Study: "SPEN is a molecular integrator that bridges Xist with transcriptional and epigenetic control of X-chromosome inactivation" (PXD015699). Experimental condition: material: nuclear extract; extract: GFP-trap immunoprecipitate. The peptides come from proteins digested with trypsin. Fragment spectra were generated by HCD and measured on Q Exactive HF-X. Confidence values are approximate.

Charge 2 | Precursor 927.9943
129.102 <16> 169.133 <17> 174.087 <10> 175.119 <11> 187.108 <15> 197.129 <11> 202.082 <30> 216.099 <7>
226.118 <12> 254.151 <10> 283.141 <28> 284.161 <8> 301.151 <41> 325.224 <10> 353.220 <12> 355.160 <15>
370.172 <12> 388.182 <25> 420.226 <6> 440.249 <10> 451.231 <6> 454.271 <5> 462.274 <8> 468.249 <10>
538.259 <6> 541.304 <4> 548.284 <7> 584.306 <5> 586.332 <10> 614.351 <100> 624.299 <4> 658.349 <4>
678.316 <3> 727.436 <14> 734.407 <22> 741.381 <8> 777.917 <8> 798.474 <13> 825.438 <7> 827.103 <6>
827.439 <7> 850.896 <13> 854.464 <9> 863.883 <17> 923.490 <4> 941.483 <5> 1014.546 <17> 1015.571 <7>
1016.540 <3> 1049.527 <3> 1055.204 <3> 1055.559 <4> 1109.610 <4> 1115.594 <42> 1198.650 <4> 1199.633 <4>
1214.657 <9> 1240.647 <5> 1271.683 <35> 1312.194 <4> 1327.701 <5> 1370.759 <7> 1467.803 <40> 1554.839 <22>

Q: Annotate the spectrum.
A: 614.351 y5, 727.436 y6 +L, 798.474 y7 +A, 1014.546 y9 +SE, 1115.594 y10 +T, 1214.657 y11 +V, 1271.683 y12 +G, 1370.759 y13 +V, 1467.803 y14 +P, 734.407 y14++, 1554.839 y15 +S, 777.917 y15++, 202.082 b2 +NS, 301.151 b3 +V, 388.182 b4 +S, 584.306 b6 +PV, 129.102 y1-H2O, 283.141 b3-H2O, 370.172 b4-H2O, 624.299 b7-NH3, 174.087 a2, 169.133 internal PV-CO, 187.108 internal SV, 197.129 internal PV, 226.118 internal PQ, 254.151 internal PVG, 284.161 internal VSP, 353.220 internal PVGV, 355.160 internal PQE

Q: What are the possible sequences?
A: NSVSPVGVTSEALPQELK
Assignment confidence: 0.99

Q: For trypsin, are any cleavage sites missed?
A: None.